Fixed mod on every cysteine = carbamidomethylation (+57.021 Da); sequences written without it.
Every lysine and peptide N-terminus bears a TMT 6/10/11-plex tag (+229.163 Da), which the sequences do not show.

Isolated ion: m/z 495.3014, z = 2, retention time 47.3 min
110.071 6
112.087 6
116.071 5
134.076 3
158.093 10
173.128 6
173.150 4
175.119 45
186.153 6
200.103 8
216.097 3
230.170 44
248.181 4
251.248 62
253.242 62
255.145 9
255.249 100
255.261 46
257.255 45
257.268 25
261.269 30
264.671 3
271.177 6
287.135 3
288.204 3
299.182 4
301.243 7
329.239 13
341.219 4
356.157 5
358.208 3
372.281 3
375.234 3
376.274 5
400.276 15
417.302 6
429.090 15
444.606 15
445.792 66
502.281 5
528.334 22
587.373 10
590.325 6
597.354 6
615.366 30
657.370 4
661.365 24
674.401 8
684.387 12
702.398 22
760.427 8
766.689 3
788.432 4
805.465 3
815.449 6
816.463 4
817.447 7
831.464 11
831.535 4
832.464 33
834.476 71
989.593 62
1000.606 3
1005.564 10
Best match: VAQSSIR
ID confidence: 99%
Next best: none
Modifications: only the fixed ones
Precursor mass error: +1.4 ppm
Share of listed intensity explained: 34%
Source protein: Iron-sulfur clusters transporter ABCB7, mitochondrial (A0A3Q2DCJ0)
Location: 210-216
Neutral mass: 988.588 Da
Stretches of unproven order: none
Peak assignments: y1 +R (175.12); y2 +I (288.20); y3 +S (375.23); y5 +QS (590.33); y6 +A (661.37); b1 +V (329.24); b2 +A (400.28); b3 +Q (528.33); b4 +S (615.37); b5 +S (702.40); y1-NH3 (158.09); y2-NH3 (271.18); y3-NH3 (358.21); b4-H2O (597.35); b5-H2O (684.39); a1 (301.24); a2 (372.28); a4 (587.37); a5 (674.40); prec (989.59); int(AQS) (287.14); imm R-NH3 (112.09); whole tag (230.17)

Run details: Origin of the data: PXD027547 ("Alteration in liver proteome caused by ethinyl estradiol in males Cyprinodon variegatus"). The sample analysed here came from Cyprinodon variegatus. Conditions of this sample: run type: fraction series; material: liver; sex: male; TMT mix: 5 ethinyl estradiol 100 ng/L pools and 5 solvent control (DMSO) pools; time: 7 days exposure. The proteins were cleaved with trypsin. Tandem mass spectra were obtained on LTQ Orbitrap Elite.